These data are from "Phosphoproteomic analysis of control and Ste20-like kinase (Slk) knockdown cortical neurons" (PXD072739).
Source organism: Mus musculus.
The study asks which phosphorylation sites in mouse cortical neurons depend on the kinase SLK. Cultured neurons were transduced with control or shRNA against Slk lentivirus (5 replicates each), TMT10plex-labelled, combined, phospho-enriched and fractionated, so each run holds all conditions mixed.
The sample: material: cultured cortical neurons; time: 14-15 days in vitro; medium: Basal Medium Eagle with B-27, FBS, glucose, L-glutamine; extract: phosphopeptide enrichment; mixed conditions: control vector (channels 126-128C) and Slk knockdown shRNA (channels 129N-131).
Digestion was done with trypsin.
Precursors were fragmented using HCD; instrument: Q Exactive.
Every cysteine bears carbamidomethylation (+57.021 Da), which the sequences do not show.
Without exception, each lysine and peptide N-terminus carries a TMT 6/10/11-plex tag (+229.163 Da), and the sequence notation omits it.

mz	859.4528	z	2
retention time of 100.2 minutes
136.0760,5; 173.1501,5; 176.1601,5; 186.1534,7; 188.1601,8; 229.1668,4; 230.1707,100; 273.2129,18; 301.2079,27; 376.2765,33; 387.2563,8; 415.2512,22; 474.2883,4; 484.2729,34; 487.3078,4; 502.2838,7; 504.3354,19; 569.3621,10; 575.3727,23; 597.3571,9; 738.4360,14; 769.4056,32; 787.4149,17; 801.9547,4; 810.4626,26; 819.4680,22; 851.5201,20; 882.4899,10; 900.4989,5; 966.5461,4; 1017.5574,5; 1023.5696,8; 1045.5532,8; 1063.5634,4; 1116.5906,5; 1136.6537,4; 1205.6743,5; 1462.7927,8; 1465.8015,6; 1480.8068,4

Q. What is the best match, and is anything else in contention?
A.
#1 ANS(ph)LGDLYAQK (confidence 0.99)

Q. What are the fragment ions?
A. 230.1707: tag ion | 484.2729: b3-H3PO4+ | 376.2765: y1+ | 769.4056: b6-H3PO4+ | 301.2079: b1+ | 810.4626: parent-H3PO4++ | 575.3727: y3+ | 415.2512: b2+ | 851.5201: y5+ | 504.3354: y2+ | 273.2129: a1+ | 738.4360: y4+ | 882.4899: b7-H3PO4+ | 597.3571: b4-H3PO4+ | 1045.5532: b8-H3PO4+ | 387.2563: a2+ | 1023.5696: y7+ | 1116.5906: b9-H3PO4+ | 136.0760: Y immonium | 1205.6743: y9-H3PO4+ | 487.3078: y2-NH3+ | 1136.6537: y8+ | 966.5461: y6+

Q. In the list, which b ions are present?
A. b1 and b2.